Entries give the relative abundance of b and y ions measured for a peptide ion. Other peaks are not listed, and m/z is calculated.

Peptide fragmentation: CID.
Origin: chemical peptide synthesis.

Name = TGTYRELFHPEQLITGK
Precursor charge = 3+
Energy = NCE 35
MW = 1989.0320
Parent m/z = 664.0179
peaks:
204.134 / 1 [y2]
260.124 / 9 [b3]
305.182 / 6 [y3]
418.266 / 2 [y4]
423.187 / 5 [b4]
443.256 / 37 [y8²⁺]
484.745 / 1 [b8²⁺]
511.785 / 49 [y9²⁺]
531.350 / 9 [y5]
553.275 / 5 [b9²⁺]
579.289 / 4 [b5]
585.319 / 41 [y10²⁺]
641.861 / 26 [y11²⁺]
706.383 / 69 [y12²⁺]
708.331 / 4 [b6]
730.352 / 4 [b12²⁺]
784.433 / 100 [y13²⁺]
786.894 / 7 [b13²⁺]
788.451 / 4 [y7]
821.415 / 6 [b7]
843.436 / 4 [b14²⁺]
865.965 / 77 [y14²⁺]
885.504 / 58 [y8]
893.960 / 4 [b15²⁺]
916.489 / 32 [y15²⁺]
922.471 / 4 [b16²⁺]
944.999 / 8 [y16²⁺]
968.484 / 6 [b8]
1022.563 / 6 [y9]
1105.542 / 3 [b9]
1169.631 / 2 [y10]
END

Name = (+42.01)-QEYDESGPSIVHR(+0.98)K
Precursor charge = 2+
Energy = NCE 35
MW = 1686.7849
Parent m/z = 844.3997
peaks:
300.119 / 24 [b2]
304.198 / 18 [y2]
419.251 / 4 [y7²⁺]
441.257 / 44 [y3]
447.761 / 28 [y8²⁺]
463.182 / 18 [b3]
491.277 / 3 [y9²⁺]
540.325 / 45 [y4]
555.799 / 21 [y10²⁺]
578.209 / 23 [b4]
613.312 / 12 [y11²⁺]
653.409 / 18 [y5]
692.804 / 19 [b12²⁺]
694.844 / 37 [y12²⁺]
707.252 / 39 [b5]
740.441 / 10 [y6]
759.365 / 54 [y13²⁺]
771.347 / 6 [b13²⁺]
794.284 / 84 [b6]
837.494 / 52 [y7]
851.305 / 26 [b7]
894.516 / 100 [y8]
948.358 / 14 [b8]
981.548 / 67 [y9]
1035.390 / 7 [b9]
1110.590 / 54 [y10]
1225.617 / 33 [y11]
1247.543 / 5 [b11]
1384.602 / 68 [b12]
1388.680 / 16 [y12]
1517.723 / 9 [y13]
1541.687 / 6 [b13]
END

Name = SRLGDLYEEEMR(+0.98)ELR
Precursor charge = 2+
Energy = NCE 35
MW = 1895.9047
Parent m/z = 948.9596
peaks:
288.203 / 18 [y2]
357.224 / 2 [b3]
417.246 / 31 [y3]
482.232 / 1 [y7²⁺]
529.273 / 100 [b5]
642.357 / 3 [b6]
662.298 / 7 [b11²⁺]
705.371 / 10 [y5]
805.420 / 6 [b7]
834.414 / 6 [y6]
905.444 / 2 [y14²⁺]
934.463 / 15 [b8]
963.456 / 4 [y7]
1063.505 / 12 [b9]
1092.499 / 2 [y8]
1192.548 / 18 [b10]
1255.562 / 3 [y9]
1323.589 / 3 [b11]
1368.646 / 39 [y10]
1609.716 / 9 [b13]
1653.779 / 1 [y13]
1722.800 / 2 [b14]
END

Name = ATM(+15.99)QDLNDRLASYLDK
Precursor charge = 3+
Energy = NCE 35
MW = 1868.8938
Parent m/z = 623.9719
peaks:
262.140 / 1 [y2]
320.127 / 2 [b3]
375.224 / 2 [y3]
448.186 / 1 [b4]
483.274 / 8 [y8²⁺]
531.238 / 2 [b9²⁺]
538.287 / 3 [y4]
540.788 / 7 [y9²⁺]
563.213 / 6 [b5]
587.780 / 10 [b10²⁺]
597.809 / 21 [y10²⁺]
654.351 / 33 [y11²⁺]
676.297 / 2 [b6]
696.356 / 6 [y6]
711.865 / 21 [y12²⁺]
775.894 / 50 [y13²⁺]
804.888 / 2 [b14²⁺]
809.440 / 2 [y7]
849.412 / 100 [y14²⁺]
862.401 / 4 [b15²⁺]
899.936 / 3 [y15²⁺]
905.367 / 7 [b8]
END

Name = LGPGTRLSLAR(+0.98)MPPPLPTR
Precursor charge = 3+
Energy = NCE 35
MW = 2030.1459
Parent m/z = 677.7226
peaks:
340.708 / 13 [y6²⁺]
389.235 / 67 [y7²⁺]
533.297 / 20 [y9²⁺]
562.333 / 33 [b11²⁺]
568.816 / 40 [y10²⁺]
583.356 / 27 [y5]
625.358 / 33 [y11²⁺]
627.853 / 100 [b12²⁺]
668.874 / 87 [y12²⁺]
724.906 / 73 [b14²⁺]
777.462 / 80 [y7]
803.466 / 47 [y14²⁺]
853.990 / 33 [y15²⁺]
878.501 / 7 [b17²⁺]
882.501 / 40 [y16²⁺]
895.536 / 7 [b9]
908.502 / 20 [y8]
931.027 / 47 [y17²⁺]
959.538 / 13 [y18²⁺]
1254.699 / 13 [b12]
END

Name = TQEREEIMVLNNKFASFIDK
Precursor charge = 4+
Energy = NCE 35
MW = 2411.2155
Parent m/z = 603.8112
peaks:
230.114 / 4 [b2]
262.140 / 1 [y2]
322.654 / 1 [b5²⁺]
375.224 / 1 [y3]
387.175 / 7 [b6²⁺]
414.219 / 2 [y7²⁺]
443.717 / 13 [b7²⁺]
465.926 / 4 [y12³⁺]
509.237 / 7 [b8²⁺]
509.606 / 19 [y13³⁺]
515.257 / 1 [b4]
522.292 / 2 [y4]
529.272 / 2 [b13³⁺]
535.287 / 3 [y9²⁺]
547.301 / 6 [y14³⁺]
558.771 / 13 [b9²⁺]
592.309 / 11 [y10²⁺]
609.324 / 3 [y5]
615.313 / 1 [b10²⁺]
644.300 / 1 [b5]
648.851 / 46 [y11²⁺]
672.335 / 1 [b11²⁺]
680.361 / 6 [y6]
685.363 / 2 [y17³⁺]
698.385 / 33 [y12²⁺]
728.377 / 100 [y18³⁺]
756.044 / 2 [b19³⁺]
763.905 / 68 [y13²⁺]
771.063 / 10 [y19³⁺]
773.342 / 13 [b6]
793.404 / 7 [b13²⁺]
820.447 / 11 [y14²⁺]
827.430 / 7 [y7]
866.938 / 3 [b14²⁺]
884.969 / 1 [y15²⁺]
886.427 / 14 [b7]
902.457 / 2 [b15²⁺]
1017.467 / 5 [b8]
1019.507 / 2 [b17²⁺]
1116.535 / 2 [b9]
END

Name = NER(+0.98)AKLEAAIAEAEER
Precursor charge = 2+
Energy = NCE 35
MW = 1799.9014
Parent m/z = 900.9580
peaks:
304.162 / 11 [y2]
401.178 / 8 [b3]
433.204 / 4 [y3]
472.215 / 7 [b4]
504.241 / 22 [y4]
584.820 / 4 [b11²⁺]
600.310 / 3 [b5]
633.284 / 20 [y5]
665.354 / 6 [y12²⁺]
700.873 / 28 [y13²⁺]
704.321 / 53 [y6]
713.394 / 9 [b6]
749.381 / 4 [b14²⁺]
779.415 / 23 [y14²⁺]
813.902 / 2 [b15²⁺]
817.405 / 35 [y7]
842.437 / 11 [b7]
843.936 / 6 [y15²⁺]
888.442 / 30 [y8]
913.474 / 3 [b8]
959.479 / 60 [y9]
984.511 / 5 [b9]
1088.522 / 90 [y10]
1097.595 / 13 [b10]
1168.632 / 6 [b11]
1201.606 / 100 [y11]
1297.675 / 7 [b12]
1329.701 / 49 [y12]
1368.712 / 2 [b13]
1400.738 / 95 [y13]
1497.754 / 6 [b14]
1626.797 / 4 [b15]
END

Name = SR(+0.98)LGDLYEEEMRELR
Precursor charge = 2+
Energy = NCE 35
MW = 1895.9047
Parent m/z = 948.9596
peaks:
288.203 / 9 [y2]
417.246 / 3 [y3]
627.793 / 1 [y9²⁺]
684.335 / 100 [y10²⁺]
704.387 / 7 [y5]
741.848 / 4 [y11²⁺]
770.359 / 12 [y12²⁺]
806.404 / 1 [b7]
826.901 / 36 [y13²⁺]
833.430 / 7 [y6]
905.444 / 5 [y14²⁺]
935.447 / 2 [b8]
962.472 / 5 [y7]
1193.532 / 2 [b10]
1367.662 / 5 [y10]
1480.674 / 2 [b12]
1539.711 / 2 [y12]
1609.716 / 6 [b13]
1722.800 / 2 [b14]
END

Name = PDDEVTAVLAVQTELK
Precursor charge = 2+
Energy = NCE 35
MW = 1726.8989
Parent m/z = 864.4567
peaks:
260.197 / 6 [y2]
328.114 / 17 [b3]
389.239 / 6 [y3]
457.157 / 26 [b4]
490.287 / 23 [y4]
500.806 / 4 [y9²⁺]
536.324 / 2 [y10²⁺]
556.225 / 28 [b5]
618.346 / 30 [y5]
636.382 / 7 [y12²⁺]
657.273 / 13 [b6]
717.414 / 48 [y6]
728.310 / 45 [b7]
758.417 / 1 [y14²⁺]
788.451 / 99 [y7]
815.930 / 11 [y15²⁺]
827.378 / 63 [b8]
901.535 / 100 [y8]
940.462 / 51 [b9]
1000.604 / 53 [y9]
1011.499 / 34 [b10]
1071.641 / 40 [y10]
1110.568 / 23 [b11]
1172.688 / 56 [y11]
1238.626 / 13 [b12]
1271.757 / 14 [y12]
1339.674 / 6 [b13]
1400.800 / 5 [y13]
1468.717 / 6 [b14]
1581.801 / 6 [b15]
END

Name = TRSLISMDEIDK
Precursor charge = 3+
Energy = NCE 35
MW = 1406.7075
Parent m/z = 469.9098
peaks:
147.113 / 2 [y1]
173.098 / 1 [b3²⁺]
229.640 / 1 [b4²⁺]
262.140 / 3 [y2]
286.182 / 21 [b5²⁺]
310.150 / 3 [y5²⁺]
329.698 / 13 [b6²⁺]
375.224 / 19 [y3]
395.218 / 22 [b7²⁺]
419.187 / 100 [y7²⁺]
452.731 / 10 [b8²⁺]
458.272 / 57 [b4]
504.266 / 6 [y4]
517.253 / 5 [b9²⁺]
571.356 / 54 [b5]
573.795 / 7 [b10²⁺]
575.787 / 1 [y10²⁺]
619.293 / 43 [y5]
631.308 / 13 [b11²⁺]
658.388 / 18 [b6]
750.334 / 19 [y6]
789.429 / 2 [b7]
837.366 / 42 [y7]
END

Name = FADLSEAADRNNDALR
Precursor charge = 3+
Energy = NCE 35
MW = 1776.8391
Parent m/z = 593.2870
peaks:
219.113 / 6 [b2]
334.140 / 9 [b3]
359.240 / 2 [y3]
429.731 / 1 [y7²⁺]
447.224 / 4 [b4]
487.244 / 3 [y8²⁺]
522.763 / 5 [y9²⁺]
534.256 / 3 [b5]
538.754 / 2 [b10²⁺]
558.281 / 8 [y10²⁺]
622.803 / 13 [y11²⁺]
666.319 / 44 [y12²⁺]
702.353 / 2 [y6]
710.310 / 1 [b13²⁺]
722.861 / 11 [y13²⁺]
780.374 / 100 [y14²⁺]
815.893 / 14 [y15²⁺]
END